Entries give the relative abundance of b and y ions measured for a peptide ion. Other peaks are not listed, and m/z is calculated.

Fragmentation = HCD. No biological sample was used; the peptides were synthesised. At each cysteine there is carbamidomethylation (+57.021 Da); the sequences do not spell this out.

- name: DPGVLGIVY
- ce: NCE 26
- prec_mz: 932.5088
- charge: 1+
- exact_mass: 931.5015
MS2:
270.108:5 "b3"
281.150:3 "y2"
369.177:19 "b4"
482.261:32 "b5"
539.282:41 "b6"
564.339:9 "y5"
652.366:100 "b7"
751.435:56 "b8"
817.482:1 "y8"
//

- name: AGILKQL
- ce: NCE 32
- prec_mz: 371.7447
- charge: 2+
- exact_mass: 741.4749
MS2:
129.066:25 "b2"
132.102:35 "y1"
242.150:100 "b3"
260.160:63 "y2"
388.255:73 "y3"
483.329:13 "b5"
501.340:45 "y4"
611.388:10 "b6"
671.445:5 "y6"
//

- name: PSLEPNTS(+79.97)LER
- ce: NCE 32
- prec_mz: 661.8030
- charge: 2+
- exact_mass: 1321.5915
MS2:
175.119:26 "y1"
185.092:70 "b2"
298.176:59 "b3"
304.162:6 "y2"
417.246:9 "y3"
427.219:82 "b4"
448.697:15 "y7^2"
896.387:100 "y7"
1025.430:6 "y8"
1138.514:17 "y9"
1225.546:19 "y10"
//

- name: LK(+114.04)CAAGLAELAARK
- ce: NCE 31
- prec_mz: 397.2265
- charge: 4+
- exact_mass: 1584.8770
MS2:
147.113:9 "y1"
223.148:4 "y4^2"
258.634:6 "b3^2"
279.690:17 "y5^2"
294.152:4 "b4^2"
303.214:5 "y2"
329.671:3 "b5^2"
344.211:9 "y6^2"
356.229:11 "b2"
374.251:29 "y3"
379.730:50 "y7^2"
436.272:16 "y8^2"
445.288:96 "y4"
464.782:63 "y9^2"
500.301:28 "y10^2"
516.260:21 "b3"
535.819:7 "y11^2"
558.372:100 "y5"
587.297:22 "b4"
615.835:8 "y12^2"
658.334:7 "b5"
687.415:75 "y6"
715.356:16 "b6"
758.452:85 "y7"
828.440:4 "b7"
928.557:10 "y9"
999.595:5 "y10"
//

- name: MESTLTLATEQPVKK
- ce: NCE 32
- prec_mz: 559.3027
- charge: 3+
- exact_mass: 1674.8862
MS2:
147.113:23 "y1"
261.090:69 "b2"
275.208:27 "y2"
348.122:9 "b3"
374.276:3 "y3"
415.243:11 "y7^2"
449.170:3 "b4"
450.761:14 "y8^2"
471.329:65 "y4"
507.303:14 "y9^2"
557.827:25 "y10^2"
562.254:3 "b5"
599.388:13 "y5"
614.369:23 "y11^2"
663.302:6 "b6"
664.893:10 "y12^2"
708.409:57 "y13^2"
728.430:25 "y6"
772.930:25 "y14^2"
776.386:2 "b7"
829.478:73 "y7"
847.423:1 "b8"
900.515:100 "y8"
1013.599:41 "y9"
1114.647:40 "y10"
1227.731:7 "y11"
1328.778:1 "y12"
//

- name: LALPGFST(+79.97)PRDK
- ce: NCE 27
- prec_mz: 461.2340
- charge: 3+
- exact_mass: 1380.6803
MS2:
147.113:3 "y1"
185.128:45 "b2"
258.150:10 "y4^2"
262.140:1 "y2"
298.213:6 "b3"
465.708:3 "y7^2"
515.294:22 "y4"
542.745:100 "y9^2"
599.287:16 "y10^2"
634.805:2 "y11^2"
696.308:1 "y5"
783.340:6 "y6"
930.408:3 "y7"
987.430:7 "y8"
1084.482:4 "y9"
//